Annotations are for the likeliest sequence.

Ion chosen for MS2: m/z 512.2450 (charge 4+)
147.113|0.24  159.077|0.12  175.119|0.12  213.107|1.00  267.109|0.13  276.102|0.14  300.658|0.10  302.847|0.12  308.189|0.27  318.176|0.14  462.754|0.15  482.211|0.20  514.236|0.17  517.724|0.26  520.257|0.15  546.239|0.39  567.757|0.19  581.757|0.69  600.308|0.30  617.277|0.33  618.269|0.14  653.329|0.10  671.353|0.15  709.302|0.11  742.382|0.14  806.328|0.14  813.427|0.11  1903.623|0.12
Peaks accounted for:
- y1+, 147.11
- y6+, 600.31
- y6++, 300.66
- y7+, 671.35
- y8+, 742.38
- y9+, 813.43
- b2+, 267.11
- b8++, 482.21
- b9++, 517.72
- b10++, 546.24
- b11++, 581.76
- b12++, 617.28
- y4-NH3++, 213.11
- y7-H2O+, 653.33
- internal GT, 159.08
Candidate sequences: {"HELNM(ox)AHNAGAAAAAGTHSAK": 0.99}
Chemical formula: C83H132N30O29S
Calculated mass: 2044.9497 Da
Precursor error: +0.6 ppm
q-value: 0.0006
Protein: AT-rich interactive domain-containing protein 1B (ARID1B, Q8NFD5)
Residues whose order the peaks leave open: H1-E2, L3-N8, G16-A20

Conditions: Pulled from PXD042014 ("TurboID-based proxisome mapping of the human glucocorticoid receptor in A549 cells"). Material from Homo sapiens was analysed. Recorded for this sample: strain: A549; material: cells; extract: streptavidin pull-down of biotinylated proteins. The protease here was trypsin. Which instrument and fragmentation? Q Exactive HF and HCD.